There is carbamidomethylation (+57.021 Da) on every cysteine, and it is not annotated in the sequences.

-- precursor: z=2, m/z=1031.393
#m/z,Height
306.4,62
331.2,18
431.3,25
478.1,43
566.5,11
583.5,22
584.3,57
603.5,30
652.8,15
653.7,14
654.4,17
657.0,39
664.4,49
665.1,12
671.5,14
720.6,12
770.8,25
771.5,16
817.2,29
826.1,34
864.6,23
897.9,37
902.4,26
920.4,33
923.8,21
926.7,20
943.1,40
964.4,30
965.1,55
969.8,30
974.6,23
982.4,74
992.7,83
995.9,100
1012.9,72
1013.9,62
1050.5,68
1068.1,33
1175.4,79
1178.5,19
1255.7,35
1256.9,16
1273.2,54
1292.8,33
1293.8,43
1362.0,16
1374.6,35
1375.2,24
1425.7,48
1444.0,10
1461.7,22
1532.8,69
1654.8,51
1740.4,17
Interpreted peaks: 603.5 -> y5; 995.9 -> y9; 1374.6 -> y12 +TPT(+79.97); 1461.7 -> y13 +S; 1532.8 -> y14 +A; 974.6 -> y18^2+; 1292.8 -> b13; 583.5 -> b6-H2O; 671.5 -> b7-NH3; 771.5 -> b8-H2O; 982.4 -> prec-H3PO4^2+
Peptide: NENATASTPT(+79.97)PGAS(+79.97)PDSER
Certainty: likely, 80%
Other contenders: NENATAST(+79.97)PTPGAS(+79.97)PDSER - unlikely, 10%
Neutral mass: 2060.771 Da

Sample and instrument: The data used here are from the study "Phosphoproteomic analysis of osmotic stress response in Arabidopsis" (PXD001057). Sample origin: Arabidopsis thaliana. Acquisition was done on LTQ Orbitrap. The fragment scans are low resolution (about ±0.5 m/z).